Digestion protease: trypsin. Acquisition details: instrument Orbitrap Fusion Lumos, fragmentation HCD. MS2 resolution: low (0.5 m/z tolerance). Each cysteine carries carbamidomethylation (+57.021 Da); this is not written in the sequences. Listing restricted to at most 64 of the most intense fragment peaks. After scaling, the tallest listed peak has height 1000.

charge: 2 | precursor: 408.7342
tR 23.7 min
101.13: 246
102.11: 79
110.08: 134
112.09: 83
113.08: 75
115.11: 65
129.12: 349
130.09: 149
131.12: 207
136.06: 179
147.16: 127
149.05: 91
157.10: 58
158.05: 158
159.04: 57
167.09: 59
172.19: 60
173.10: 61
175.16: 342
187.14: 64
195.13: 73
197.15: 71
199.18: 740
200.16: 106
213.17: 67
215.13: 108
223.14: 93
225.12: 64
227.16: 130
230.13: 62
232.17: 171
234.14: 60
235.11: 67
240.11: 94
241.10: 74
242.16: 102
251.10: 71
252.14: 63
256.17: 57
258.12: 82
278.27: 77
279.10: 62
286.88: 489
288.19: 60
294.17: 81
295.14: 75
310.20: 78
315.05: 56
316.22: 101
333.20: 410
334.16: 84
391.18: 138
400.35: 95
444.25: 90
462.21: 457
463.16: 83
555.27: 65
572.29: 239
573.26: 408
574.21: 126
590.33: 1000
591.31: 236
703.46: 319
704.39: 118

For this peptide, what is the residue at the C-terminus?
The residue is arginine (R).

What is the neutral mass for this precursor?
The value is 815.454 Da, the product of (m/z − 1.00728) and 2.

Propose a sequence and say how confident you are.
* LLQETGR	99%

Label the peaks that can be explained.
y1+ at 175.16, y2+ at 232.17, y3+ at 333.20, y4+ at 462.21, y5+ at 590.33, y6+ at 703.46, b2+ at 227.16, y1-H2O+ at 157.10, y2-NH3+ at 215.13, y3-NH3+ at 316.22, y4-H2O+ at 444.25, y5-H2O+ at 572.29, y5-NH3+ at 573.26, a2+ at 199.18, y4+ M+1 at 463.16, y5-NH3+ M+1 at 574.21, y5+ M+1 at 591.31, y6+ M+1 at 704.39

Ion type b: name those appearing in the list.
b2.

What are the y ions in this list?
y1, y2, y3, y4, y5 and y6.